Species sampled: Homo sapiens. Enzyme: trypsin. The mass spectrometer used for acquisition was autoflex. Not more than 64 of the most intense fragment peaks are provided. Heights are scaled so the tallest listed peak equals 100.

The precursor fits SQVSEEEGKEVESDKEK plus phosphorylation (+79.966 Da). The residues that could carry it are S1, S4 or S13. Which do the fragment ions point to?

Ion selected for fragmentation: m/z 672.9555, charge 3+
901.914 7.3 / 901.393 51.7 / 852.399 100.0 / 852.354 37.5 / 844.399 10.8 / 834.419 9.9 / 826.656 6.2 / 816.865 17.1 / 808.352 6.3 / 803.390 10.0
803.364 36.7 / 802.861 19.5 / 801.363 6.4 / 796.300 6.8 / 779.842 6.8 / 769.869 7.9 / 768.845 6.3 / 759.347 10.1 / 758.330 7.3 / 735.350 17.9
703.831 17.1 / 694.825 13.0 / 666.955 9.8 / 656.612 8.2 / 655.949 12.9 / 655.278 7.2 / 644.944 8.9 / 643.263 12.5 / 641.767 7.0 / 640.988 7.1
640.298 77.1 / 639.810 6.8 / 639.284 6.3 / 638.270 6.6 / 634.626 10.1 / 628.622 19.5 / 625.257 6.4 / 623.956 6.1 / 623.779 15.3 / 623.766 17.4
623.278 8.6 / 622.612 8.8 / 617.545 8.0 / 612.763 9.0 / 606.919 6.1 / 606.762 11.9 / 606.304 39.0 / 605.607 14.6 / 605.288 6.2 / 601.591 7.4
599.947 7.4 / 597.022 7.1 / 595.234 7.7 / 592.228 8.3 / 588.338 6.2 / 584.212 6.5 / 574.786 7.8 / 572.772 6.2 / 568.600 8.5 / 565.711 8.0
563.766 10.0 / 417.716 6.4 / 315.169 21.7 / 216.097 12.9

The assignment to S4 agrees with b2 at 216.097, b3 at 315.169 and y15++ at 901.393, while the assignment to S1 does not. For y5 at 606.304, y12++ at 703.831 and y6 at 735.350, S4 gives a match and placement on S13 gives none. With the modification at S4, the peptide reads SQVS[+79.9663]EEEGKEVESDKEK.

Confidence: near certain, 99%
Fragment matches: [(606.304, "y5"), (735.350, "y6"), (834.419, "y7"), (417.716, "y7++"), (574.786, "y10++"), (703.831, "y12++"), (901.393, "y15++"), (216.097, "b2"), (315.169, "b3"), (592.228, "b10++"), (641.767, "b11++"), (694.825, "y12-H2O++"), (759.347, "y13-H2O++"), (802.861, "y14-H3PO4++"), (852.399, "y15-H3PO4++"), (758.330, "b14-H3PO4++"), (640.298, "p-H3PO4+++"), (666.955, "p-H2O+++"), (803.364, "y14-H3PO4++ isotope")]